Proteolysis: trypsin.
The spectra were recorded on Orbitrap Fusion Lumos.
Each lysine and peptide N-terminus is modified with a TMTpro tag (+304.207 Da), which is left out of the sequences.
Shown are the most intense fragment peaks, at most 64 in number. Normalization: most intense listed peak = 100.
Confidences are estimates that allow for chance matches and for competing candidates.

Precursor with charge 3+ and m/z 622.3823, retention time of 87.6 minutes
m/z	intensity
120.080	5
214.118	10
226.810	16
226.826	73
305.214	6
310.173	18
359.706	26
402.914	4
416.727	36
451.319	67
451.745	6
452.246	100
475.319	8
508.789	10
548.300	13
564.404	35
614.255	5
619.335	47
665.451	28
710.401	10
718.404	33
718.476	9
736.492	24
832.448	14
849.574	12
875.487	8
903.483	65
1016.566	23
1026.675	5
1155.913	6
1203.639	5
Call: NEAVNAIIATLK
Match confidence: very high
Formula: C71[13C]14H147N17[15N]4O24
Calculated monoisotopic mass: 1864.1279 Da
Precursor error: -1.5 ppm
Share of listed intensity explained: 54%
Cleavages seen: 10 of 11
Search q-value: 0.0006
Neutral mass: 1864.125 Da
Residues the ladder does not order: N1-E2
Fragment assignments: {"VN internal": 214.118, "cleaved tag": 305.214, "y(1)": 451.319, "b(2)": 548.300, "y(2)": 564.404, "b(3)": 619.335, "y(3)": 665.451, "b(4)": 718.404, "y(4)-H2O": 718.476, "y(4)": 736.492, "b(5)": 832.448, "y(5)": 849.574, "a(6)": 875.487, "b(6)": 903.483, "b(7)": 1016.566}